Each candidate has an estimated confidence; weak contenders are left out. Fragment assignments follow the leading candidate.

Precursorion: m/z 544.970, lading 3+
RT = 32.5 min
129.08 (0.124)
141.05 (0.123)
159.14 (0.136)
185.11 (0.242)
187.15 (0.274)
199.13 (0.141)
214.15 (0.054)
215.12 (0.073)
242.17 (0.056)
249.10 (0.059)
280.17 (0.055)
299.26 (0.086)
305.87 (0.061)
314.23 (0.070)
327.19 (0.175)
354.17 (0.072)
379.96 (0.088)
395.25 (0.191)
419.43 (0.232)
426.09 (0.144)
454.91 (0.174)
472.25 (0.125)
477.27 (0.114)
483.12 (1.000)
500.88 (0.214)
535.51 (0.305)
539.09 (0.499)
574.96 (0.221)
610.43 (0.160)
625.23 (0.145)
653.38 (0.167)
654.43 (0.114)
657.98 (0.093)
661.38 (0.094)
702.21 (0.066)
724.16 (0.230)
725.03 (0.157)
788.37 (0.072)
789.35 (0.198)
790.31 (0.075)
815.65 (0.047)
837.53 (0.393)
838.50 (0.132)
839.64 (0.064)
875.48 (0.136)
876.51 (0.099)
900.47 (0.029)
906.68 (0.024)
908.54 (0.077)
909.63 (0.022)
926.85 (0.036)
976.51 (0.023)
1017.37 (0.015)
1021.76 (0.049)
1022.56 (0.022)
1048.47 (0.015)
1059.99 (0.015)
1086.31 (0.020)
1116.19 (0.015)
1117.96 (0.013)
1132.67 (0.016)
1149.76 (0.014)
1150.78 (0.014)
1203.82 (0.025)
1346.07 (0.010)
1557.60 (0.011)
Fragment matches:
653.38,y6+
327.19,y6++
837.53,y8+
419.43,y8++
280.17,y8+++
908.54,y9+
454.91,y9++
1021.76,y10+
1149.76,y11+
625.23,y12++
724.16,y14++
483.12,y14+++
187.15,b2+
129.08,y1-H2O+
314.23,y3-NH3+
875.48,b9-H2O+
159.14,a2+
539.09,prec-H2O+++
838.50,y8+ M+1
909.63,y9+ M+1
Candidate: ADPTVQLAPSPPKSPK
Probability correct: 90%
Mods: none
Formula: C73H121N19O23
Theoretical neutral mass: 1631.8883 Da
Matched intensity: 51%
Bond coverage: 7 of 15
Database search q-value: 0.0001

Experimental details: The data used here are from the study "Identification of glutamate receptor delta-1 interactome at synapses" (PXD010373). Species sampled: Mus musculus. Recorded for this sample: strain: Swiss; material: brain synaptic membrane fraction; time: postnatal day 15; extract: immunoprecipitation, on-bead tryptic digest. The digesting enzyme was trypsin. Measured on Orbitrap Fusion Lumos (HCD). Expect fragment mass errors of up to 0.5 m/z.